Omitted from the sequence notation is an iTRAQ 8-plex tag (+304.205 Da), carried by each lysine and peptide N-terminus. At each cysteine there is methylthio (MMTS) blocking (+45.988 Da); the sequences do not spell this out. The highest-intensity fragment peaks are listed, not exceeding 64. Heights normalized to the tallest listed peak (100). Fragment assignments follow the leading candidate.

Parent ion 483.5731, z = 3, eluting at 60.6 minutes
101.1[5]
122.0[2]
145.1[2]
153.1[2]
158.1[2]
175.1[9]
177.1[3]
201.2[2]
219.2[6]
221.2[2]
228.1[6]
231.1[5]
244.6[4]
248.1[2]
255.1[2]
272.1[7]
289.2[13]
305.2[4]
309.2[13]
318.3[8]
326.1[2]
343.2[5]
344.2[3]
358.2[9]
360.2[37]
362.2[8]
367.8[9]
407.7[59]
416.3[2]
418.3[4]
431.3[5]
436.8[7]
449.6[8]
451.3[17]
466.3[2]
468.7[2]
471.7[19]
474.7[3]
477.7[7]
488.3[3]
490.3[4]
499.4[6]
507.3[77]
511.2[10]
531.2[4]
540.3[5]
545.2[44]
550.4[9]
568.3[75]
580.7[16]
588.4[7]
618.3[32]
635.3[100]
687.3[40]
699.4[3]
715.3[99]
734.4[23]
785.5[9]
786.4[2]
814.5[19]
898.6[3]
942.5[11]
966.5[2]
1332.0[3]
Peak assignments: 635.3 is y5, 715.3 is b4, 507.3 is y4, 568.3 is b3, 407.7 is b5++, 545.2 is b7++, 687.3 is a4, 360.2 is y3, 618.3 is y5-NH3, 734.4 is y6, 814.5 is b5, 471.7 is b6++, 580.7 is b8++, 289.2 is y2, 942.5 is b6, 511.2 is b2, 175.1 is y1, 367.8 is y6++, 550.4 is b3-H2O, 358.2 is b4++, 362.2 is b1, 318.3 is y5++, 477.7 is parent-H2O+++, 272.1 is y2-NH3, 343.2 is y3-NH3, 540.3 is a3, 490.3 is y4-NH3
Sequences that fit:
#1 GCGFVQFANR (prob. 0.99)
Mods: only the fixed ones | Molecular formula: C56[13C]7H97N18[15N]O16S2 | Calculated mass: 1447.7007 Da | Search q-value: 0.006 | Order not fixed by the main ion series: none

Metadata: The specimen is from Vitis vinifera. Conditions of this sample: strain: 41B embryogenic cell line; material: nuclei of embryogenic suspension cells; medium: half-strength MS medium with glycerol, maltose and naphthoxyacetic acid; extract: NaCl fraction (nucleosolic proteins); itraq mix: wild type (4 channels) and VvMSA-RNAi (4 channels). The digestion used trypsin. The experiment used LTQ Orbitrap Velos as its mass spectrometer. Fragments were measured at unit resolution, so match them within 0.5 m/z.